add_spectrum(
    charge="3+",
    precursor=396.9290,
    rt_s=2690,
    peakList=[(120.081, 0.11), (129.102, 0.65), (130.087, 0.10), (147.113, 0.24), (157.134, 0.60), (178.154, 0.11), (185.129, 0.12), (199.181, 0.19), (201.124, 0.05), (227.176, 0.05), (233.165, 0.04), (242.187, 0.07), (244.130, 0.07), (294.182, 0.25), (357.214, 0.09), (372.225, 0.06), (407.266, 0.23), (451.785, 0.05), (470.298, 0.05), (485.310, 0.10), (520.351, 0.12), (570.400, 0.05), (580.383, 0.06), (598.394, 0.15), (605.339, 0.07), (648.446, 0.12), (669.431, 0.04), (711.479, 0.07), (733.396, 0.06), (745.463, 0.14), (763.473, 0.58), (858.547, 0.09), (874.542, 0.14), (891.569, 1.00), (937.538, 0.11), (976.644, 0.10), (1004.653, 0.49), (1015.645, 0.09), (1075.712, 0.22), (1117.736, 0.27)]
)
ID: ALIKDKILFK, 99%
PTMs: none
Elemental formula: C58H101N13O13
Precursor error: +0.8 ppm
Share of listed intensity explained: 81%
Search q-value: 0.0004
Precursor neutral mass: 1187.765 Da
Stretches of unproven order: none
Labelled peaks:
Imm-F	120.081
y1-H2O	129.102
y1-NH3	130.087
y1	147.113
a2	157.134
b2	185.129
int LI-CO	199.181
int LI	227.176
int IK	242.187
int KD	244.130
y2	294.182
int IKD	357.214
int KDK	372.225
y3	407.266
int LIKD	470.298
int IKDK	485.310
y4	520.351
y5	648.446
b6	669.431
y6-H2O	745.463
y6	763.473
y7-NH3	874.542
y7	891.569
y8	1004.653
y9	1117.736

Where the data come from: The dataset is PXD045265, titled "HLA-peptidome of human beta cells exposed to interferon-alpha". Sample from Homo sapiens. Recorded for this sample: strain: ECN90 beta-cell line; material: pancreatic beta cells; treatment: interferon-alpha; fraction: even HPLC fractions pool. No enzymatic digestion preceded the measurement of these peptides. The mass spectrometer used for acquisition was Q Exactive HF.